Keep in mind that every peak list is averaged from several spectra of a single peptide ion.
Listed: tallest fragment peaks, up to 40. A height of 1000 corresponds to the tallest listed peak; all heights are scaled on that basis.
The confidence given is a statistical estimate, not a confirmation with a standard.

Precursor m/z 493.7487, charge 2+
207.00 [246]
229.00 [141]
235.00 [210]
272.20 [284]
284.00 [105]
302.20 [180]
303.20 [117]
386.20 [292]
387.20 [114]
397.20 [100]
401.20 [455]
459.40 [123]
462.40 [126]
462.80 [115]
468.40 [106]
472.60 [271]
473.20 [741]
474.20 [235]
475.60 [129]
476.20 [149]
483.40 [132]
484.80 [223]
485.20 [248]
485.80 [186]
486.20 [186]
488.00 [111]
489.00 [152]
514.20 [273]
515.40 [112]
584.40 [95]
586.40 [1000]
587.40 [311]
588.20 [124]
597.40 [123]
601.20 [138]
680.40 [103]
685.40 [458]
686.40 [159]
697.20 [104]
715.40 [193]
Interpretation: DGEVLSNPR (prob. 0.99)
Monoisotopic mass: 985.4829 Da | Backbone bonds with an ion: 5 of 8 | Protein match: tRNA N6-adenosine threonylcarbamoyltransferase (osgep, Q5RHZ6) | Species: Danio rerio | Order not fixed by the main ion series: D1-E3, P8-R9
Peaks accounted for: y5+ (586.40); y4+ (473.20); y6+ (685.40); b4+ (401.20); y5+ isotope (587.40); y3+ (386.20); y2+ (272.20); b5+ (514.20); y4+ isotope (474.20); parent-H2O++ (484.80); b7+ (715.40); b3+ (302.20); y6+ isotope (686.40); b6+ (601.20); b3-H2O+ (284.00)

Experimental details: Sample organism: Danio rerio. Fragmentation used: CID. Fragment m/z values are accurate only to about 0.5.